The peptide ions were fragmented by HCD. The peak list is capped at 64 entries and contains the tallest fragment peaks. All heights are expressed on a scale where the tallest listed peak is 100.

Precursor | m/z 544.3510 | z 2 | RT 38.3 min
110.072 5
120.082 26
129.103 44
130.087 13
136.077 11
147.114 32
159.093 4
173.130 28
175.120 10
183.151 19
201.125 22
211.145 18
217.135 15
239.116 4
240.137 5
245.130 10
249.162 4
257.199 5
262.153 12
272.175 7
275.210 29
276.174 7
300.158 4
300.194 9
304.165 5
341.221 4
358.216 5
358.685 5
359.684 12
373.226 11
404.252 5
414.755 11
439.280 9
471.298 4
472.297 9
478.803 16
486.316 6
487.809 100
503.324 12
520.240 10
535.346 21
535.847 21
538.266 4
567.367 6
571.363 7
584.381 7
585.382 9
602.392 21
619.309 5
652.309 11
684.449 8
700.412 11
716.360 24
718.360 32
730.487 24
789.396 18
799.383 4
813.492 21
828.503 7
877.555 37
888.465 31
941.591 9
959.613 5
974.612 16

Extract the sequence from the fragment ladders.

The precursor sits at m/z 544.3510 with charge 2+, so the neutral mass is 1086.687 Da.

y series | from C-terminus | start H2O + H+ (19.018):
y1 147.114: +128.096 = K
y2 275.210: +128.096 = K
y3 404.252: +129.042 = E
y4 503.324: +99.072 = V
y5 602.392: +99.068 = V
y6 730.487: +128.095 = K
y7 877.555: +147.068 = F
y8 974.612: +97.057 = P
The gap from the last y ion to the whole peptide (MH+) is 113.08, which corresponds to L/I

From a start of one proton (1.007), the b ions read from the N-terminal end:
b2 211.145: +210.138 = maybe L/I + P; order not shown
b3 358.216: +147.071 = F
b4 486.316: +128.100 = K
b5 585.382: +99.066 = V
b6 684.449: +99.067 = V
b7 813.492: +129.043 = E
b8 941.591: +128.099 = K
From: last b ion; to: whole peptide (MH+ - H2O); difference: 128.09 = K

The peptide LPFKVVEKK is the match, with a theoretical mass of 1086.680 Da. Caveat: nothing in these steps tells L from I.

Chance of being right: 0.99
Fragment assignments:
- 487.81: y8^2
- 129.10: y1-H2O
- 877.56: y7
- 147.11: y1
- 275.21: y2
- 120.08: imm F
- 730.49: y6
- 602.39: y5
- 813.49: b7
- 535.85: p-H2O^2+i
- 535.35: p-H2O^2
- 183.15: a2
- 211.15: b2
- 478.80: y8-H2O^2
- 974.61: y8
- 217.14: int PF-CO
- 130.09: y1-NH3
- 503.32: y4
- 373.23: int PFK
- 700.41: int PFKVVE
- 245.13: int PF
- 472.30: int PFKV
- 439.28: y7^2
- 585.38: b5
- 941.59: b8
- 684.45: b6
- 584.38: y5-H2O
- 276.17: int FK
- 571.36: int PFKVV
- 567.37: b5-H2O
- 486.32: b4
- 358.22: b3
- 404.25: y3
- 257.20: y2-H2O
- 471.30: b8^2